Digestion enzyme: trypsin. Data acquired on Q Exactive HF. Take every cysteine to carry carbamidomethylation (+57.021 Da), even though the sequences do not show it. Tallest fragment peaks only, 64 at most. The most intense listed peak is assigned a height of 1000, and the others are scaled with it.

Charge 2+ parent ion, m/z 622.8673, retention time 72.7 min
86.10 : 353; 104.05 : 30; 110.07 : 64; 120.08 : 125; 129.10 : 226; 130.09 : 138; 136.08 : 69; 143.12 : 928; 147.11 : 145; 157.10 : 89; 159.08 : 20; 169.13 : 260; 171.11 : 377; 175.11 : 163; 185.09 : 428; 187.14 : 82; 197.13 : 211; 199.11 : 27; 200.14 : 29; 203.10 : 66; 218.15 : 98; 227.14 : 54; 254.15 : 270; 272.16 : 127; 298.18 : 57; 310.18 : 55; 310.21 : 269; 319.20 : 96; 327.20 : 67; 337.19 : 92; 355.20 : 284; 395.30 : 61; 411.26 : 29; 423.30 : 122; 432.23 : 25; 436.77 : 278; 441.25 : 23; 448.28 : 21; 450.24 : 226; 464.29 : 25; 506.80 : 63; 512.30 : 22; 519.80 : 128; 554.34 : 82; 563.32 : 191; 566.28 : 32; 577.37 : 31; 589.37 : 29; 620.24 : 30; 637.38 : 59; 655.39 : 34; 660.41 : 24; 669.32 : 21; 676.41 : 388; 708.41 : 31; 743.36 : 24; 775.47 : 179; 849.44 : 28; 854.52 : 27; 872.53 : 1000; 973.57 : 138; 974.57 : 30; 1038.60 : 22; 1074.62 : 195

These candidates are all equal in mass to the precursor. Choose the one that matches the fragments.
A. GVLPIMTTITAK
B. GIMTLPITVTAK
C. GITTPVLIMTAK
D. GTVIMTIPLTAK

C
The b and y ions that match come to 4 for A, 5 for B, 13 for C and 4 for D.

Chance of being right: 0.99
Peak assignments: 147.11 y1; 218.15 y2; 319.20 y3; 450.24 y4; 563.32 y5; 676.41 y6; 775.47 y7; 872.53 y8; 436.77 y8++; 973.57 y9; 1074.62 y10; 171.11 b2; 272.16 b3; 129.10 y1-H2O; 130.09 y1-NH3; 200.14 y2-H2O; 432.23 y4-H2O; 854.52 y8-H2O; 254.15 b3-H2O; 355.20 b4-H2O; 143.12 a2; 169.13 internal PV-CO; 175.11 internal TT-CO; 185.09 internal TT-H2O; 197.13 internal PV; 199.11 internal TP; 203.10 internal TT; 298.18 internal TPV; 310.21 internal PVL; 411.26 internal TPVL; 423.30 internal PVLI; 554.34 internal PVLIM; 655.39 internal PVLIMT; 86.10 imm. L/I; 104.05 imm. M